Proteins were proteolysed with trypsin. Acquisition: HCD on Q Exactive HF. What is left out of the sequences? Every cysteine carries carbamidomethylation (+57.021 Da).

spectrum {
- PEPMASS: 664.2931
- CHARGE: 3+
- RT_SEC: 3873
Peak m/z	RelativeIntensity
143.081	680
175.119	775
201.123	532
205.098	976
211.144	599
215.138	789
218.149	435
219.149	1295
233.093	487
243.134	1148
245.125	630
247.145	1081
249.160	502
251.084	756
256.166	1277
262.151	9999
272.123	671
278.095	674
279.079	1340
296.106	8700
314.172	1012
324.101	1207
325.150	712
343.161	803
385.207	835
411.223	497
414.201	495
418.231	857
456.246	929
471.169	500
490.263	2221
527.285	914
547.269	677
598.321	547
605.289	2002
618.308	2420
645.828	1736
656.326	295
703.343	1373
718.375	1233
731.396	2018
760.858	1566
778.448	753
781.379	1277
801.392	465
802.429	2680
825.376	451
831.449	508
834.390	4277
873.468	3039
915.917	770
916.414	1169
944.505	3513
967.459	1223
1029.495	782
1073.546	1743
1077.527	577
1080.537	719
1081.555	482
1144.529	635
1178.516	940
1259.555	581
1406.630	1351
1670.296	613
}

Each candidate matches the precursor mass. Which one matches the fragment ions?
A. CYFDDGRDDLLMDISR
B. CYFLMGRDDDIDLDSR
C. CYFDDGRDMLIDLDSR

Candidate C, CYFDDGRDMLIDLDSR. Matched b and y ions by option: 11 for A, 10 for B and 14 for C.

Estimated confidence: near certain
Assignments: {"175.119": "y1", "262.151": "y2", "490.263": "y4", "605.289": "y5", "718.375": "y6", "831.449": "y7", "1077.527": "y9", "645.828": "y11 2+", "703.343": "y12 2+", "760.858": "y13 2+", "834.390": "y14 2+", "915.917": "y15 2+", "324.101": "b2", "471.169": "b3", "245.125": "y2-NH3", "825.376": "y14-H2O 2+", "296.106": "a2", "916.414": "y15 2+ M+1"}
Probably mixed in: AALEAAAIAEAEAK (2+, m/z 664.86): b2 143.081, y2 218.149, b3 256.166, b4 385.207, y4 418.231, b5 456.246, b6 527.285, y5 547.269, b7 598.321, y6 618.308, y7 731.396, y8 802.429, y9 873.468, y10 944.505, y11 1073.546